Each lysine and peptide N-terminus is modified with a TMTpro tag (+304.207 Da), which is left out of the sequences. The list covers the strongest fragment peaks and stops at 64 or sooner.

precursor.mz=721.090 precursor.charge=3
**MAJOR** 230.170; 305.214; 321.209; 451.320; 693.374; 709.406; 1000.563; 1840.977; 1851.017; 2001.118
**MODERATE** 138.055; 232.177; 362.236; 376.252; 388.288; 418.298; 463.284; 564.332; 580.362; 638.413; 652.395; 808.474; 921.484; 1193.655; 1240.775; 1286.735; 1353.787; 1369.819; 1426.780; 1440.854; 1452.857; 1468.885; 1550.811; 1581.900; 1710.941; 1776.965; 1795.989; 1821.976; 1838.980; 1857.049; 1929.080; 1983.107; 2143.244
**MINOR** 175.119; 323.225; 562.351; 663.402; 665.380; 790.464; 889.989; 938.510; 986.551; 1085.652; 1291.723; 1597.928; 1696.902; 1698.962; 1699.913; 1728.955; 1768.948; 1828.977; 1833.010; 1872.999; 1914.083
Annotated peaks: 305.214 cleaved tag, 362.236 b1, 451.320 y1, 463.284 b2, 562.351 y2-H2O, 564.332 b3, 580.362 y2, 665.380 a4, 693.374 b4, 709.406 y3, 790.464 y4-H2O, 808.474 y4, 921.484 b6, 1240.775 y5, 1353.787 b7, 1369.819 y6, 1452.857 b8, 1468.885 y7, 1581.900 b9, 1597.928 y8, 1710.941 b10
Interpretation: GTTEVEKVEEK, probability 99%
Molecular formula: C76[13C]21H164N16[15N]6O31
Monoisotopic mass: 2160.2459 Da
Intensity explained: 39%
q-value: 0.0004
Taxon: Mus musculus
Residues whose order the peaks leave open: none

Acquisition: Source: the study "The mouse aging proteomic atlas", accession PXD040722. The sample was prepared from Mus musculus. Protease: trypsin. For these measurements the instrument was Orbitrap Fusion Lumos.